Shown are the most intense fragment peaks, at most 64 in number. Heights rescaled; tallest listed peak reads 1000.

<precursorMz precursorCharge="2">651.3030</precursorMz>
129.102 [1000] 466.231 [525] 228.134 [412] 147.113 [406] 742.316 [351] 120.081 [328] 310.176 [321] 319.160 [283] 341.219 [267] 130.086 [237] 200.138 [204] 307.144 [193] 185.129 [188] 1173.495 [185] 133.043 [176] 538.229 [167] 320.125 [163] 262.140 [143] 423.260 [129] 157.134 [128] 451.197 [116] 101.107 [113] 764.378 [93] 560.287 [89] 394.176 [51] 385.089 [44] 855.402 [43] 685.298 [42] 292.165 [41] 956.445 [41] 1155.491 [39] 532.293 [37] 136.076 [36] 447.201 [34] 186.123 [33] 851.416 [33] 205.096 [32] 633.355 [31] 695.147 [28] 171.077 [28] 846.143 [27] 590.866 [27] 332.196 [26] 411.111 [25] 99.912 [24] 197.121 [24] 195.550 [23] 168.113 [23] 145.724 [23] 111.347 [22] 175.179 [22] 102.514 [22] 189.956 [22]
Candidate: KGC[Carbamidomethyl]TLGFSGSC[Carbamidomethyl]K 99%
Mods: carbamidomethylation on C3 and carbamidomethylation on C11
Molecular formula: C53H88N16O18S2
Backbone bonds with an ion: 11 of 11
Taxon: Helicobacter pylori
Measured neutral mass: 1300.591 Da
Interpreted peaks: a1 at 101.107 | imm. F at 120.081 | y1-H2O at 129.102 | y1-NH3 at 130.086 | imm. C(cam) at 133.043 | y1 at 147.113 | b2-H2O at 168.113 | b2 at 186.123 | y2 at 307.144 | y3 at 394.176 | b4 at 447.201 | y4 at 451.197 | a5 at 532.293 | y5 at 538.229 | b5 at 560.287 | y6 at 685.298 | y7 at 742.316 | b7 at 764.378 | b8 at 851.416 | y8 at 855.402 | y9 at 956.445 | b11 at 1155.491 | y11 at 1173.495

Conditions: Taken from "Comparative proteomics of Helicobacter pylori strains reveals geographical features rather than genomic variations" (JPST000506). Recorded for this sample: organism: Helicobacter pylori. The protein sample was treated with trypsin for digestion.